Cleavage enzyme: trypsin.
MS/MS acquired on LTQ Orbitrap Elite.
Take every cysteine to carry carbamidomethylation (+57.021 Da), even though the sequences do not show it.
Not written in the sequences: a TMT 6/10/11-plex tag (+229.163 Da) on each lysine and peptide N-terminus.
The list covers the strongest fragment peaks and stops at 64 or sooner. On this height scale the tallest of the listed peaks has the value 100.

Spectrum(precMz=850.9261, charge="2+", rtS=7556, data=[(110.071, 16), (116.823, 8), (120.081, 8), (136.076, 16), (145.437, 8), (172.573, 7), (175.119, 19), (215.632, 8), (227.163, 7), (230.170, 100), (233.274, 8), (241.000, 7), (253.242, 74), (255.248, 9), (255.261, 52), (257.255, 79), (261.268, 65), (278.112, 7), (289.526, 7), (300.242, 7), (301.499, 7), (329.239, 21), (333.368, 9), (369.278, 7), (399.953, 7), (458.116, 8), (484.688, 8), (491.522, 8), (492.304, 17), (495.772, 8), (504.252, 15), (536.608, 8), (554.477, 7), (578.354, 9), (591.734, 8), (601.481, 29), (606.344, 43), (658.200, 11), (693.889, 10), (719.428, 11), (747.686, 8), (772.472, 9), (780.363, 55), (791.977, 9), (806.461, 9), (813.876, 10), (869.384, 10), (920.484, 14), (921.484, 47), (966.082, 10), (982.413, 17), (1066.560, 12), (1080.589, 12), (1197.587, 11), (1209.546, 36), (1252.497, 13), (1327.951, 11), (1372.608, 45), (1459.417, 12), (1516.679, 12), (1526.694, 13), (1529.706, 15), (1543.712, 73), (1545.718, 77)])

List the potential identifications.
VYNISDFESQNR [0.99]

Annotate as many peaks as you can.
230.170 (whole tag); 780.363 (y_6); 921.484 (b_6); 1372.608 (y_11); 606.344 (b_3); 1209.546 (y_10); 329.239 (b_1); 175.119 (y_1); 982.413 (y_8); 492.304 (b_2); 136.076 (imm(Y)); 504.252 (y_4); 719.428 (b_4); 1197.587 (b_8); 806.461 (b_5); 578.354 (a_3); 120.081 (imm(F))

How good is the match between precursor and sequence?
The calculated m/z equals 850.9257; accordingly, the error equals +0.5 ppm.

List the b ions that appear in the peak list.
b1, b2, b3, b4, b5, b6 and b8.